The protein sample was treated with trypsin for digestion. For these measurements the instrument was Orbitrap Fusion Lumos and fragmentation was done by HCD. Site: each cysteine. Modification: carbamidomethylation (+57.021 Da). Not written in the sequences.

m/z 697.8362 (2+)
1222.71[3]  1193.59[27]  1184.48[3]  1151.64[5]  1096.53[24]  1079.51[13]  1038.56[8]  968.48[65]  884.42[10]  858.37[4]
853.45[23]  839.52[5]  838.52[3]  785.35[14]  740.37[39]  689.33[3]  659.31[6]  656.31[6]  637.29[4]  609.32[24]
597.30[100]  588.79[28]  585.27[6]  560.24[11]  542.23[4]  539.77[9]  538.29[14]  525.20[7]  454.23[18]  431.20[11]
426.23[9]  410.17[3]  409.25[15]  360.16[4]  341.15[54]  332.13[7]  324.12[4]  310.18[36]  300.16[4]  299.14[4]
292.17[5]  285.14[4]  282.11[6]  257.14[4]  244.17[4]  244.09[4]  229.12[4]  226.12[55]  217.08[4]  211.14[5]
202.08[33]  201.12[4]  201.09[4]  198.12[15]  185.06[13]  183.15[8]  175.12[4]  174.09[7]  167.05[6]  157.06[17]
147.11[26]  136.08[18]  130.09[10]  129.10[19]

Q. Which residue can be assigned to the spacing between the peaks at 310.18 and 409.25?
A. Gap of 99.07 observed, consistent with residue mass 99.07 for valine (V).

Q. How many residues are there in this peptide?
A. Its length is 12 residues.

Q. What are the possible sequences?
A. SNPQDIMAEVYK
Estimated confidence: very high, 99%

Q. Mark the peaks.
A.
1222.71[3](unknown)  1193.59[27](y10)  1184.48[3](unknown)  1151.64[5](unknown)  1096.53[24](y9)  1079.51[13](y9-NH3)  1038.56[8](unknown)  968.48[65](y8)  884.42[10](unknown)  858.37[4](unknown)
853.45[23](y7)  839.52[5](unknown)  838.52[3](unknown)  785.35[14](unknown)  740.37[39](y6)  689.33[3](unknown)  659.31[6](unknown)  656.31[6](int PQDIMA)  637.29[4](b6-H2O)  609.32[24](y5)
597.30[100](y10++)  588.79[28](y10-NH3++)  585.27[6](int PQDIM)  560.24[11](unknown)  542.23[4](unknown)  539.77[9](y9-H2O++)  538.29[14](y4)  525.20[7](b5-NH3)  454.23[18](int PQDI)  431.20[11](int DIMA)
426.23[9](unknown)  410.17[3](b4-NH3)  409.25[15](y3)  360.16[4](int DIM)  341.15[54](int PQD)  332.13[7](int MAE)  324.12[4](unknown)  310.18[36](y2)  300.16[4](int AEV)  299.14[4](b3)
292.17[5](y2-H2O)  285.14[4](unknown)  282.11[6](b3-NH3)  257.14[4](unknown)  244.17[4](unknown)  244.09[4](int QD)  229.12[4](int DI)  226.12[55](int PQ)  217.08[4](unknown)  211.14[5](unknown)
202.08[33](b2)  201.12[4](int DI-CO)  201.09[4](int AE)  198.12[15](int PQ-CO)  185.06[13](b2-NH3)  183.15[8](unknown)  175.12[4](unknown)  174.09[7](a2)  167.05[6](unknown)  157.06[17](unknown)
147.11[26](y1)  136.08[18](immonium Y)  130.09[10](y1-NH3)  129.10[19](y1-H2O)

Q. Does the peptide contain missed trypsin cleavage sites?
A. None.

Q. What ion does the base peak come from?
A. The ion y10++ accounts for m/z 597.30: the last 10 residues (PQDIMAEVYK), charge 2+.

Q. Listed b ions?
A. b2 and b3.